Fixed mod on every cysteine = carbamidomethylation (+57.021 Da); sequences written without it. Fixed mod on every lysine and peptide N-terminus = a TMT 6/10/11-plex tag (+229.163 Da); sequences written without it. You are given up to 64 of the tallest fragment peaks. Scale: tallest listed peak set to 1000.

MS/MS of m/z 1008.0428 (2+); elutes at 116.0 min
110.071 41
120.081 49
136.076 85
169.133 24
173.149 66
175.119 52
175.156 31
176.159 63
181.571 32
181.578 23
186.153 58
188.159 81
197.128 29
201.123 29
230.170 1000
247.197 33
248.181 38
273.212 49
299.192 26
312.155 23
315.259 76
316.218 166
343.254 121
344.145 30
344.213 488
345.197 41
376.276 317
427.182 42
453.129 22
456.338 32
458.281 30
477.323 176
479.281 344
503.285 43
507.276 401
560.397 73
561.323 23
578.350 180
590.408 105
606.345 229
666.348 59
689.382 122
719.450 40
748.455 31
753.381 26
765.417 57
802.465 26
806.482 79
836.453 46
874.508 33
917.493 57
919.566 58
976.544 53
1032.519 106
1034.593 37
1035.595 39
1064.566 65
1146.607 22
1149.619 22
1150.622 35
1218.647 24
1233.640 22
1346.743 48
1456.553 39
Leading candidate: NYVM[Oxidation]IDDISELTK
Match confidence: 0.99
Modifications: oxidation on M4
Elemental formula: C83[13C]8H149N17[15N]2O29S
Intensity explained: 70%
Cleavages seen: 12 of 12
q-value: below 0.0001
From protein: Protein bassoon (Bsn, O88737)
Species: Mus musculus
Measured neutral mass: 2014.071 Da
Peak identities:
110.071 41 <none>
120.081 49 <none>
136.076 85 <imm(Y)>
169.133 24 <none>
173.149 66 <none>
175.119 52 <none>
175.156 31 <none>
176.159 63 <none>
181.571 32 <none>
181.578 23 <none>
186.153 58 <none>
188.159 81 <none>
197.128 29 <none>
201.123 29 <internal IS>
230.170 1000 <intact tag>
247.197 33 <none>
248.181 38 <none>
273.212 49 <none>
299.192 26 <none>
312.155 23 <none>
315.259 76 <none>
316.218 166 <a1>
343.254 121 <none>
344.145 30 <internal IDD>
344.213 488 <b1>
345.197 41 <none>
376.276 317 <y1>
427.182 42 <none>
453.129 22 <none>
456.338 32 <none>
458.281 30 <none>
477.323 176 <y2>
479.281 344 <a2>
503.285 43 <none>
507.276 401 <b2>
560.397 73 <none>
561.323 23 <none>
578.350 180 <a3>
590.408 105 <y3>
606.345 229 <b3>
666.348 59 <none>
689.382 122 <b4-CH4SO>
719.450 40 <y4>
748.455 31 <none>
753.381 26 <b4>
765.417 57 <none>
802.465 26 <b5-CH4SO>
806.482 79 <y5>
836.453 46 <none>
874.508 33 <none>
917.493 57 <b6-CH4SO>
919.566 58 <y6>
976.544 53 <none>
1032.519 106 <b7-CH4SO>
1034.593 37 <y7>
1035.595 39 <y7+i>
1064.566 65 <none>
1146.607 22 <none>
1149.619 22 <y8>
1150.622 35 <none>
1218.647 24 <none>
1233.640 22 <none>
1346.743 48 <none>
1456.553 39 <none>

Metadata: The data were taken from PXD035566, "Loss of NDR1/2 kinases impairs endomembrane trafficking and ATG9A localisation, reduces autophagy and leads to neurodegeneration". The biological material was derived from Mus musculus. Sample details: strain: C57BL/6J background; material: hippocampus; time: postnatal day 20; extract: total proteome (phospho-enrichment flow-through), high-pH reversed-phase fraction; tmt mix: 5 control and 5 Ndr1/2 double knockout hippocampi; fraction: high-pH fraction 4. Proteins were digested with trypsin. MS2 spectra: HCD, acquired on Orbitrap Eclipse.